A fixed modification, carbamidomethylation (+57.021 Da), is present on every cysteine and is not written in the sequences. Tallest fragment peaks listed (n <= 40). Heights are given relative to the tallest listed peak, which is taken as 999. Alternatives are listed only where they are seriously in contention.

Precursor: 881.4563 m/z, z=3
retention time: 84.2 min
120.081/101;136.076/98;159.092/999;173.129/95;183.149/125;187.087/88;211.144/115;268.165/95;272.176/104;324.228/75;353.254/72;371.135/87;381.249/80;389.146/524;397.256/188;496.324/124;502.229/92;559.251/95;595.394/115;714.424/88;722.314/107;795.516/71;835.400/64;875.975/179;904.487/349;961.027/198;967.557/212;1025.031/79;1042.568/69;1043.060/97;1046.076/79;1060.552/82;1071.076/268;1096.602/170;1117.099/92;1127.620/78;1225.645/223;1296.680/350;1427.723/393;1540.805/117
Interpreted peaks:
397.256	y3 +HLK
496.324	y4 +V
595.394	y5 +V
795.516	y7 +TV
967.557	y9 +GD
1096.602	y10 +E
1225.645	y11 +E
1296.680	y12 +A
1427.723	y13 +M
1540.805	y14 +L
875.975	y16++ +PL
904.487	y17++ +G
961.027	y18++ +L
1042.568	y19++ +Y
1071.076	y20++ +G
1127.620	y21++ +L
389.146	b3 +SDW
502.229	b4 +L
559.251	b5 +G
722.314	b6 +Y
835.400	b7 +L
371.135	b3-H2O
183.149	int(PL-CO)
211.144	int(PL)
268.165	int(LGP)
324.228	int(PLL)
381.249	int(LGPL)
136.076	immonium Y
159.092	immonium W
Call: SDWLGYLGPLLMAEEGDTVVVHLK [99%]
Molecular formula: C121H188N28O36S | Monoisotopic mass: 2641.3462 Da | Intensity explained: 85% | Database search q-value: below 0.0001 | Measured neutral mass: 2641.347 Da

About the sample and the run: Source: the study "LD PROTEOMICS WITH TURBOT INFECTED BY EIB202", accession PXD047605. The biological source of the sample is Scophthalmus maximus. The sample: material: liver lipid droplets; time: 48 hours post-injection; treatment: PBS injection (control). Peptides were generated by digestion with trypsin. Fragmentation by HCD; spectra measured on Q Exactive HF.